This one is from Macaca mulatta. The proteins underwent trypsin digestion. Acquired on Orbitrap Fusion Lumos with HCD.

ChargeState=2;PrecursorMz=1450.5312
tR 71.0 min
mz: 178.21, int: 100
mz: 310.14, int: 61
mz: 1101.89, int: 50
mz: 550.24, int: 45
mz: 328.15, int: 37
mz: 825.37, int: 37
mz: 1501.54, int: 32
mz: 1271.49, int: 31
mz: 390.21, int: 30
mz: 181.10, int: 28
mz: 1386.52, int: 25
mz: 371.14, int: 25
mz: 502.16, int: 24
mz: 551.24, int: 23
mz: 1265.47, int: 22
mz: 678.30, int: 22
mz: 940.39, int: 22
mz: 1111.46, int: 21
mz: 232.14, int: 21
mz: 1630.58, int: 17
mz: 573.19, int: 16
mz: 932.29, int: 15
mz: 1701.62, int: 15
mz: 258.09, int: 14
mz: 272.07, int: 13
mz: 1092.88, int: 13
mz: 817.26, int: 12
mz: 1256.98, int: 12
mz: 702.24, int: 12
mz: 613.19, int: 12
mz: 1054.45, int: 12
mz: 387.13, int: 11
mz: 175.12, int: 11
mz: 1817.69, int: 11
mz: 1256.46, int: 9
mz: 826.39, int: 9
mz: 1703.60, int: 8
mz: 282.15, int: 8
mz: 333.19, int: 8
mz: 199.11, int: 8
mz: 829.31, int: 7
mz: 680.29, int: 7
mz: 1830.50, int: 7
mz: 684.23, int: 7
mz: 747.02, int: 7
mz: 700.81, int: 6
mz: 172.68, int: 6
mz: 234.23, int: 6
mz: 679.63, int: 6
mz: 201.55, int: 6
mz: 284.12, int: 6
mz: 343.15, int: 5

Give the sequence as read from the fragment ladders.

The precursor is at m/z 1450.5312, its charge is 2+, and its neutral mass is 2899.048 Da.

y series | from C-terminus | start H2O + H+ (19.018):
y1 175.12: +156.10 = R
y2 232.14: +57.02 = G
y3 333.19: +101.05 = T
y4 390.21: +57.02 = G
y5 550.24: +160.03 = C(+57.02)
y6 678.30: +128.06 = Q
y7 825.37: +147.07 = F
y8 940.39: +115.02 = D
y9 1054.45: +114.06 = N
y10 1111.46: +57.01 = G
y11 1271.49: +160.03 = C(+57.02)
y12 1386.52: +115.03 = D
y13 1501.54: +115.02 = D
y14 1630.58: +129.04 = E
y15 1701.62: +71.04 = A
Intact peptide (MH+) less the final y ion: 1198.44 = an unresolved gap

b series, N-terminal end first, starting from the mass of a proton (1.007):
b 272.07: +271.06 = an unresolved gap
b 371.14: +99.07 = V

The complement of y 1701.62 lies 828.30 from b 371.14: an unresolved gap

Combined: <271.06>V<828.30>AEDDC(+57.02)GNDFQC(+57.02)GTGR. These steps give only the mass of each gap.

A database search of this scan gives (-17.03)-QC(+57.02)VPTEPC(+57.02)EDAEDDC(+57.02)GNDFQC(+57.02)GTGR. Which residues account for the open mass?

- (-17.03)-QC(+57.02): calculated 271.063, observed 271.06
- PTEPC(+57.02)ED: calculated 828.296, observed 828.30
The peptide's calculated mass is 2899.043 Da.

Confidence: 99%
Fragment assignments: [(175.12, "y1+"), (181.10, "internal PT-H2O"), (199.11, "internal PT"), (232.14, "y2+"), (258.09, "internal PC(+57.02)"), (272.07, "b2+"), (310.14, "internal PTE-H2O"), (328.15, "internal PTE"), (333.19, "y3+"), (343.15, "a3+"), (371.14, "b3+"), (387.13, "internal EPC(+57.02)"), (390.21, "y4+"), (502.16, "internal PC(+57.02)ED"), (550.24, "y5+"), (551.24, "b5-H2O+"), (678.30, "y6+"), (702.24, "internal PC(+57.02)EDAE"), (825.37, "y7+"), (940.39, "y8+"), (1054.45, "y9+"), (1092.88, "y19-H2O++"), (1101.89, "y19++"), (1111.46, "y10+"), (1256.46, "y22-H2O++"), (1265.47, "y22++"), (1271.49, "y11+"), (1386.52, "y12+"), (1501.54, "y13+"), (1630.58, "y14+"), (1701.62, "y15+")]